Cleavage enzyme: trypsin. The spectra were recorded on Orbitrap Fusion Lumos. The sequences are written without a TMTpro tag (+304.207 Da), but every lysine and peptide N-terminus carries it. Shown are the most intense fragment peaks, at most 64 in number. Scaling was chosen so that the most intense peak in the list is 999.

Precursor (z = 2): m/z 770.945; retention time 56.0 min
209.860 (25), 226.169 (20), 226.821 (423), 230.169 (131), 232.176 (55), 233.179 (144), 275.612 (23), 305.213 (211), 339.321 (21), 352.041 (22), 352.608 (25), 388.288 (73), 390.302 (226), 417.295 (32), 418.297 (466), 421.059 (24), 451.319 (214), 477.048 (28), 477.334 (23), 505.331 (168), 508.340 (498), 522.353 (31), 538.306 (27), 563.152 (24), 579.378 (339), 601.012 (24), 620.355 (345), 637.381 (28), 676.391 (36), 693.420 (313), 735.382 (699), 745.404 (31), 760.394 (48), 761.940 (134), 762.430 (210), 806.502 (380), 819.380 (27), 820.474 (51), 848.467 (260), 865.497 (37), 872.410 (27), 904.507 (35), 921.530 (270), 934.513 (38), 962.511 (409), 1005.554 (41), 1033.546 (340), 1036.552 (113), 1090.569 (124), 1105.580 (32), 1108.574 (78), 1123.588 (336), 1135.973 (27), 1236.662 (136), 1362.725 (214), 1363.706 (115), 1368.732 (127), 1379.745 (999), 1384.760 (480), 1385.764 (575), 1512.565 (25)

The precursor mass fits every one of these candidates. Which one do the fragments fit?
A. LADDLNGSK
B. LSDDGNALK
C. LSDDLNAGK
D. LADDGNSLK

C, that is, LSDDLNAGK.

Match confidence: very high, 99%
Matched peaks: {"451.319": "y1", "508.340": "y2", "579.378": "y3", "693.420": "y4", "806.502": "y5", "921.530": "y6", "1036.552": "y7", "1123.588": "y8", "418.297": "b1", "505.331": "b2", "620.355": "b3", "735.382": "b4", "848.467": "b5", "962.511": "b6", "1033.546": "b7", "1090.569": "b8", "676.391": "y4-NH3", "904.507": "y6-NH3", "1105.580": "y8-H2O", "390.302": "a1", "477.334": "a2", "820.474": "a5", "934.513": "a6", "1005.554": "a7", "761.940": "parent-H2O²⁺", "762.430": "parent-NH3²⁺", "305.213": "cleaved tag"}